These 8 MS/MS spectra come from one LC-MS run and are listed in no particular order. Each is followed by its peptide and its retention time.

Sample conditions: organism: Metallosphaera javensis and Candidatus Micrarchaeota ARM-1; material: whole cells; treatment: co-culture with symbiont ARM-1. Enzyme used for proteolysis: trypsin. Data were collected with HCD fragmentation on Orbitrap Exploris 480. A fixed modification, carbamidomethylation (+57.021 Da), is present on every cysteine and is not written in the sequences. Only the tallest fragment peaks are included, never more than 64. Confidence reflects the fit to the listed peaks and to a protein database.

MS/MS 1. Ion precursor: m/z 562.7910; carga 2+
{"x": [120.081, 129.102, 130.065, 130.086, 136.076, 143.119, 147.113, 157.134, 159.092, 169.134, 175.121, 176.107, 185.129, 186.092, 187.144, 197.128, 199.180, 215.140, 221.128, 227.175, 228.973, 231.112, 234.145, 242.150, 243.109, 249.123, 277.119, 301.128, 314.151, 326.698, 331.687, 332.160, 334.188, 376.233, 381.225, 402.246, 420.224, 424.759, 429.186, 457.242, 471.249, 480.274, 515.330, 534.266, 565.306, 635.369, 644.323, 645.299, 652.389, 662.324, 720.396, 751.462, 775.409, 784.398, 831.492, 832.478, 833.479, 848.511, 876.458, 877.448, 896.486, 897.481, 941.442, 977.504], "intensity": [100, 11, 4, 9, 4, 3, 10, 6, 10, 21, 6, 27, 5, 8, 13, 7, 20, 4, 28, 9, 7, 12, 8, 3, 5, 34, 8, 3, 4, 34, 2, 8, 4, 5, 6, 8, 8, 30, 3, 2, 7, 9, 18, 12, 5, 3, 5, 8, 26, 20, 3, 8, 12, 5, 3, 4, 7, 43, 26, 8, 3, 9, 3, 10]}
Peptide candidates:
1. FTTIQNWSK: confident, 99%
Peak assignments:
| m/z | ion |
|---|---|
| 147.113 | y1 |
| 234.145 | y2 |
| 420.224 | y3 |
| 534.266 | y4 |
| 662.324 | y5 |
| 775.409 | y6 |
| 876.458 | y7 |
| 977.504 | y8 |
| 249.123 | b2 |
| 129.102 | y1-H2O |
| 130.086 | y1-NH3 |
| 645.299 | y5-NH3 |
| 231.112 | b2-H2O |
| 332.160 | b3-H2O |
| 221.128 | a2 |
| 187.144 | internal TI-CO |
| 197.128 | internal TI-H2O |
| 215.140 | internal TI |
| 242.150 | internal IQ |
| 243.109 | internal QN |
| 301.128 | internal NW |
| 429.186 | internal QNW |
| 457.242 | internal TIQN |
| 120.081 | immonium F |
| 159.092 | immonium W |
Retention time: 36.5 min

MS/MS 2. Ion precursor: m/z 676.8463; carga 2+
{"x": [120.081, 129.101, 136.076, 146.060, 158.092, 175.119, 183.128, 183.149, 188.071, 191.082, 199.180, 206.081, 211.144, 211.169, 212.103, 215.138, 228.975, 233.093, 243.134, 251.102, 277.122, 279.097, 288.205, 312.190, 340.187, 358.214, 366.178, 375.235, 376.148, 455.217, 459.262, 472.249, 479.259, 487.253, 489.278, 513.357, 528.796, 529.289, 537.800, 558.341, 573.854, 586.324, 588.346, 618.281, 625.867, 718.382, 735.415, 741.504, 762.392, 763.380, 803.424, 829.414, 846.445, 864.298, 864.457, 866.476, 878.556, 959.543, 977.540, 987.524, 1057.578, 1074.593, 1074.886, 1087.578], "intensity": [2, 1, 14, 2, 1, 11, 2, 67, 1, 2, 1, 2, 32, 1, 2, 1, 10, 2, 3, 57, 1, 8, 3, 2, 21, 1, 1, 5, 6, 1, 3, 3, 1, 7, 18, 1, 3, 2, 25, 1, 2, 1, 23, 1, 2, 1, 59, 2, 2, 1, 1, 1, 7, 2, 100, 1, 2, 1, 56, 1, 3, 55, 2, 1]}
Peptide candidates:
1. DYPLEFVNSIR: confident, 99%
Peak assignments:
| m/z | ion |
|---|---|
| 175.119 | y1 |
| 288.205 | y2 |
| 375.235 | y3 |
| 489.278 | y4 |
| 588.346 | y5 |
| 735.415 | y6 |
| 864.457 | y7 |
| 977.540 | y8 |
| 1074.593 | y9 |
| 537.800 | y9^2+ |
| 279.097 | b2 |
| 376.148 | b3 |
| 618.281 | b5 |
| 158.092 | y1-NH3 |
| 472.249 | y4-NH3 |
| 718.382 | y6-NH3 |
| 846.445 | y7-H2O |
| 528.796 | y9-H2O^2+ |
| 529.289 | y9-NH3^2+ |
| 251.102 | a2 |
| 183.149 | internal PL-CO |
| 211.144 | internal PL |
| 215.138 | internal LE-CO |
| 243.134 | internal LE |
| 340.187 | internal PLE |
| 487.253 | internal PLEF |
| 586.324 | internal PLEFV |
| 120.081 | immonium F |
| 136.076 | immonium Y |
Retention time: 67.6 min

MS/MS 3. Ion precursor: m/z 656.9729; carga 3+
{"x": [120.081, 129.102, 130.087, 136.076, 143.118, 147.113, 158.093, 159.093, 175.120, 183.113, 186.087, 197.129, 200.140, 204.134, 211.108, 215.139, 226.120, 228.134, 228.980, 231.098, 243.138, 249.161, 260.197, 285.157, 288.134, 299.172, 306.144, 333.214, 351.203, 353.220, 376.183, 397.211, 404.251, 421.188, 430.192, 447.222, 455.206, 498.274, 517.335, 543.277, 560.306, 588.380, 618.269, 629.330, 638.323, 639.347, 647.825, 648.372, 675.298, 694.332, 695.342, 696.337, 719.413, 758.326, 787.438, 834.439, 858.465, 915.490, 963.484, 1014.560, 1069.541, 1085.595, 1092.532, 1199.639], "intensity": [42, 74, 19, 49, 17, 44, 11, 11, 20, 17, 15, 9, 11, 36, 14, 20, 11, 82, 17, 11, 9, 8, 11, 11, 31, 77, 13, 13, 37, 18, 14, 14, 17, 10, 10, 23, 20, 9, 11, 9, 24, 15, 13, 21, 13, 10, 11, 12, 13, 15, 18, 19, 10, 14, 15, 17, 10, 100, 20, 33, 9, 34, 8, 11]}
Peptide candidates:
1. HM[Oxidation]AVYGTTEEDMALASVK: confident, 99%
Peak assignments:
| m/z | ion |
|---|---|
| 147.113 | y1 |
| 333.214 | y3 |
| 404.251 | y4 |
| 517.335 | y5 |
| 588.380 | y6 |
| 719.413 | y7 |
| 834.439 | y8 |
| 963.484 | y9 |
| 1092.532 | y10 |
| 647.825 | y12^2+ |
| 455.206 | b4 |
| 618.269 | b5 |
| 675.298 | b6 |
| 129.102 | y1-H2O |
| 130.087 | y1-NH3 |
| 351.203 | y7-H2O^2+ |
| 758.326 | b7-H2O |
| 430.192 | b8-H2O^2+ |
| 136.076 | immonium Y |
Retention time: 41.1 min

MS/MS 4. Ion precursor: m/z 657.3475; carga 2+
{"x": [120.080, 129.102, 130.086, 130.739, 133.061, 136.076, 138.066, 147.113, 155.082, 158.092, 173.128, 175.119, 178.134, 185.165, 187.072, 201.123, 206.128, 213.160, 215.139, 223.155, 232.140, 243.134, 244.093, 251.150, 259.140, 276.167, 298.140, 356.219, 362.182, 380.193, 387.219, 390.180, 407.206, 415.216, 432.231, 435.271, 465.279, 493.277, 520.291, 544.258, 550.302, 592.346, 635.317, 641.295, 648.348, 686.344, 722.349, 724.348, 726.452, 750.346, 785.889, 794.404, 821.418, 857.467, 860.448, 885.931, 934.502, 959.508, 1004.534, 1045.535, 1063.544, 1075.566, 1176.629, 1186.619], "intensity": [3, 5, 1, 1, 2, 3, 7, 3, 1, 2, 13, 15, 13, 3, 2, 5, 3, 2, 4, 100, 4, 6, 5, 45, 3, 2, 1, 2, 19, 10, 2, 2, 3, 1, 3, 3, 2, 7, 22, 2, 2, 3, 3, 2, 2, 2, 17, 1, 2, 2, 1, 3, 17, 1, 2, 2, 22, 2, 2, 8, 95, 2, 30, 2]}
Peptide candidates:
1. HIELVSDIMTR: confident, 99%
Peak assignments:
| m/z | ion |
|---|---|
| 175.119 | y1 |
| 276.167 | y2 |
| 407.206 | y3 |
| 520.291 | y4 |
| 635.317 | y5 |
| 722.349 | y6 |
| 821.418 | y7 |
| 934.502 | y8 |
| 1063.544 | y9 |
| 1176.629 | y10 |
| 251.150 | b2 |
| 380.193 | b3 |
| 493.277 | b4 |
| 592.346 | b5 |
| 794.404 | b7 |
| 158.092 | y1-NH3 |
| 259.140 | y2-NH3 |
| 390.180 | y3-NH3 |
| 1045.535 | y9-H2O |
| 362.182 | b3-H2O |
| 223.155 | a2 |
| 465.279 | a4 |
| 648.348 | p-H2O^2+ |
| 185.165 | internal LV-CO |
| 213.160 | internal LV |
| 215.139 | internal IE-CO |
| 243.134 | internal IE |
| 356.219 | internal IEL |
| 415.216 | internal LVSD |
Retention time: 45.7 min

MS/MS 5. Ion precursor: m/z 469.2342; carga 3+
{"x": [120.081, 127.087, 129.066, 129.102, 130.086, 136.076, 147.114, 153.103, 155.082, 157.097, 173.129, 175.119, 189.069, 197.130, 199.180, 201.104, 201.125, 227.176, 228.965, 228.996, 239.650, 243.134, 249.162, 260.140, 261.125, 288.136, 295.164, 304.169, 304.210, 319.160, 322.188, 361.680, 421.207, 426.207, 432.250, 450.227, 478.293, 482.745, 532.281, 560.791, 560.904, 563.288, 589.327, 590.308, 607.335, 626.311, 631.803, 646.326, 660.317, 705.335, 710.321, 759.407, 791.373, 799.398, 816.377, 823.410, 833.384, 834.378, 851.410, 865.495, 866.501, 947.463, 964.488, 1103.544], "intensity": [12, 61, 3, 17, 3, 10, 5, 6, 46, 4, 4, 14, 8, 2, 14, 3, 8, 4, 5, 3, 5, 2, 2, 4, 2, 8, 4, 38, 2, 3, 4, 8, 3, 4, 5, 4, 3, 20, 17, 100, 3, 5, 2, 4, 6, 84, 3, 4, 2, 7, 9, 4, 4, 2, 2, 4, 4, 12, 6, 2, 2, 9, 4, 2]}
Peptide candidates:
1. GPMGVIEDERFR: confident, 99%
Peak assignments:
| m/z | ion |
|---|---|
| 175.119 | y1 |
| 322.188 | y2 |
| 478.293 | y3 |
| 239.650 | y3^2+ |
| 607.335 | y4 |
| 304.169 | y4^2+ |
| 361.680 | y5^2+ |
| 851.410 | y6 |
| 426.207 | y6^2+ |
| 964.488 | y7 |
| 482.745 | y7^2+ |
| 532.281 | y8^2+ |
| 560.791 | y9^2+ |
| 626.311 | y10^2+ |
| 450.227 | y11^3+ |
| 155.082 | b2 |
| 589.327 | y4-H2O |
| 590.308 | y4-NH3 |
| 295.164 | y4-H2O^2+ |
| 705.335 | y5-NH3 |
| 833.384 | y6-H2O |
| 834.378 | y6-NH3 |
| 947.463 | y7-NH3 |
| 1103.544 | y9-NH3 |
| 127.087 | a2 |
| 129.102 | internal GV-CO |
| 157.097 | internal GV |
| 189.069 | internal MG |
| 243.134 | internal IE |
| 288.136 | internal MGV |
| 120.081 | immonium F |
Retention time: 38.0 min

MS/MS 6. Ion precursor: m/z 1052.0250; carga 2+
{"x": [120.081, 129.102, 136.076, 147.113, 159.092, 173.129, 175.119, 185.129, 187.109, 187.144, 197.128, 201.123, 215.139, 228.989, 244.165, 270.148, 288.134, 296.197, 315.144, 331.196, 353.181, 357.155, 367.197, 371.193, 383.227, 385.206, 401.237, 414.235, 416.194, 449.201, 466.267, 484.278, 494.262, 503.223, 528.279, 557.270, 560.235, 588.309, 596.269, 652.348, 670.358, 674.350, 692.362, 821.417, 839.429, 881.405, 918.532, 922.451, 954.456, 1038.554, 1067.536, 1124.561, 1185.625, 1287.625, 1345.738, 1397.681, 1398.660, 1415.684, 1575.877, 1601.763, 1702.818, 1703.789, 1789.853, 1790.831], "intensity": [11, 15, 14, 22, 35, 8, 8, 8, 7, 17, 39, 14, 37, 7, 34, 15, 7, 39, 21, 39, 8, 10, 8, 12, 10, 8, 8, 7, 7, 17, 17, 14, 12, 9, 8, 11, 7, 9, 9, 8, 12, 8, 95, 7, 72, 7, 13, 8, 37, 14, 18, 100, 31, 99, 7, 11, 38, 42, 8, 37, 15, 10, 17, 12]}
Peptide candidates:
1. ITVSTWQYGLDFPTYSPK: confident, 99%
Peak assignments:
| m/z | ion |
|---|---|
| 147.113 | y1 |
| 244.165 | y2 |
| 331.196 | y3 |
| 494.262 | y4 |
| 692.362 | y6 |
| 839.429 | y7 |
| 954.456 | y8 |
| 1067.536 | y9 |
| 1124.561 | y10 |
| 1287.625 | y11 |
| 1415.684 | y12 |
| 1601.763 | y13 |
| 1702.818 | y14 |
| 1789.853 | y15 |
| 215.139 | b2 |
| 401.237 | b4 |
| 129.102 | y1-H2O |
| 674.350 | y6-H2O |
| 821.417 | y7-H2O |
| 1397.681 | y12-H2O |
| 1398.660 | y12-NH3 |
| 197.128 | b2-H2O |
| 296.197 | b3-H2O |
| 383.227 | b4-H2O |
| 484.278 | b5-H2O |
| 670.358 | b6-H2O |
| 187.144 | a2 |
| 173.129 | internal TV-CO |
| 187.109 | internal VS |
| 201.123 | internal TV |
| 288.134 | internal TW |
| 315.144 | internal WQ |
| 416.194 | internal TWQ |
| 449.201 | internal YGLD |
| 503.223 | internal STWQ |
| 120.081 | immonium F |
| 136.076 | immonium Y |
| 159.092 | immonium W |
Retention time: 70.9 min

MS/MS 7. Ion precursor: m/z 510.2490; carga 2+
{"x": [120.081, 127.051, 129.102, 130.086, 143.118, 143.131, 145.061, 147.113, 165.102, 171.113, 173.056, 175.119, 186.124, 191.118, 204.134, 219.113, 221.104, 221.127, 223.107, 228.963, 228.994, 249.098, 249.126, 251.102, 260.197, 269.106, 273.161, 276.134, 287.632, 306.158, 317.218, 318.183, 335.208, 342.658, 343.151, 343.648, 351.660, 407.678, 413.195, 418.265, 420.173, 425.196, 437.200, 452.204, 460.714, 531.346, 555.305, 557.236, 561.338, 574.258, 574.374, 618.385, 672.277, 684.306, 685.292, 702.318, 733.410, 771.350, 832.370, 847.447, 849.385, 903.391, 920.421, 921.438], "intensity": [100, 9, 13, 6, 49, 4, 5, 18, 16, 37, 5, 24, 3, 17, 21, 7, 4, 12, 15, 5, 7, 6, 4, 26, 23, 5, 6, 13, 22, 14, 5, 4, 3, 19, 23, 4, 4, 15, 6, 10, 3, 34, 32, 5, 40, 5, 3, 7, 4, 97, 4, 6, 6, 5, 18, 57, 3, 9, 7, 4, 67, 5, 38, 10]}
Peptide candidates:
1. VAFQHMMR: confident, 99%
Peak assignments:
| m/z | ion |
|---|---|
| 175.119 | y1 |
| 306.158 | y2 |
| 437.200 | y3 |
| 574.258 | y4 |
| 287.632 | y4^2+ |
| 702.318 | y5 |
| 351.660 | y5^2+ |
| 849.385 | y6 |
| 425.196 | y6^2+ |
| 920.421 | y7 |
| 460.714 | y7^2+ |
| 171.113 | b2 |
| 318.183 | b3 |
| 420.173 | y3-NH3 |
| 557.236 | y4-NH3 |
| 685.292 | y5-NH3 |
| 343.151 | y5-NH3^2+ |
| 903.391 | y7-NH3 |
| 452.204 | y7-NH3^2+ |
| 143.118 | a2 |
| 191.118 | internal AF-CO |
| 219.113 | internal AF |
| 269.106 | internal HM |
| 276.134 | internal FQ |
| 413.195 | internal FQH |
| 120.081 | immonium F |
Retention time: 25.7 min

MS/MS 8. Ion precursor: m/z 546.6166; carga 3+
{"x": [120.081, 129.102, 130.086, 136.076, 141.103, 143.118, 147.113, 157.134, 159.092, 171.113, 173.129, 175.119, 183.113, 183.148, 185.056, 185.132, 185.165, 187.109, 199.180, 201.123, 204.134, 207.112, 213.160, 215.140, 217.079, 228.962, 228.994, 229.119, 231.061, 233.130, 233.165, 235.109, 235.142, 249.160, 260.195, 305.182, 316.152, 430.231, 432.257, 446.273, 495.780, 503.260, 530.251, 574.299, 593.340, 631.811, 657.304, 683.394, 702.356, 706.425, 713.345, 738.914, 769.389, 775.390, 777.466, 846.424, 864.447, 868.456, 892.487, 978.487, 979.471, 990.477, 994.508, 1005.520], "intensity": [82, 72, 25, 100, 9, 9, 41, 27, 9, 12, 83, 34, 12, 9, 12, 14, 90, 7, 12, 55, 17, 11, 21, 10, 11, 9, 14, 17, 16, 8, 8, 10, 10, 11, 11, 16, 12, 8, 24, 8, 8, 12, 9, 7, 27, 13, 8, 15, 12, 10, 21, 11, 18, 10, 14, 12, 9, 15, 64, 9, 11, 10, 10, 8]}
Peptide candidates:
1. LVYDAAHVYGLMTGK: confident, 99%
Peak assignments:
| m/z | ion |
|---|---|
| 147.113 | y1 |
| 204.134 | y2 |
| 305.182 | y3 |
| 769.389 | y7 |
| 868.456 | y8 |
| 1005.520 | y9 |
| 503.260 | y9^2+ |
| 574.299 | y11^2+ |
| 631.811 | y12^2+ |
| 713.345 | y13^2+ |
| 213.160 | b2 |
| 129.102 | y1-H2O |
| 130.086 | y1-NH3 |
| 187.109 | y2-NH3 |
| 185.165 | a2 |
| 136.076 | immonium Y |
Retention time: 59.1 min